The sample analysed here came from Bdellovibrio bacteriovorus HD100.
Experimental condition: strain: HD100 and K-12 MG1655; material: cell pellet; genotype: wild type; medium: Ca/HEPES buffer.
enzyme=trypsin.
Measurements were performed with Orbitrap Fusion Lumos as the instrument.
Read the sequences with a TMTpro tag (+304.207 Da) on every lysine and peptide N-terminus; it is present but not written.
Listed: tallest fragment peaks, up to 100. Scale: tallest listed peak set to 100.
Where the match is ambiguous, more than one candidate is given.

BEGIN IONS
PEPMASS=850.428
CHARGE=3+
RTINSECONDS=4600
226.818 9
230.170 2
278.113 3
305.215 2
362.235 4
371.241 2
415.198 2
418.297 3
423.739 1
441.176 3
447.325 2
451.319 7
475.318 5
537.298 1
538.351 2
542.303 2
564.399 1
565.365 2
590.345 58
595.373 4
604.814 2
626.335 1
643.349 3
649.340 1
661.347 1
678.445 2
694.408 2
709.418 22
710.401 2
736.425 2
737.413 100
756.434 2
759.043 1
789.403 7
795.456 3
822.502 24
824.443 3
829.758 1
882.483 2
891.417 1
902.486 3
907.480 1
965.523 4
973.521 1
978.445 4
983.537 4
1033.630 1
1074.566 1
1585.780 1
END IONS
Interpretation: LFETSTPSFTYM(+15.99)NDGSK - 0.90
PTMs: oxidation on M12
Formula: C101[13C]14H175N21[15N]4O37S
Cleavages seen: 11 of 16
Observed mass: 2548.262 Da
Order not shown by the fragments: P7-M12
Assigned peaks:
  305.215 tag ion
  418.297 b1
  451.319 y1
  538.351 y2
  565.365 b2
  595.373 y3
  694.408 b3
  710.401 y4
  795.456 b4
  824.443 y5
  882.483 b5
  907.480 y6-CH4SO
  965.523 b6-H2O
  983.537 b6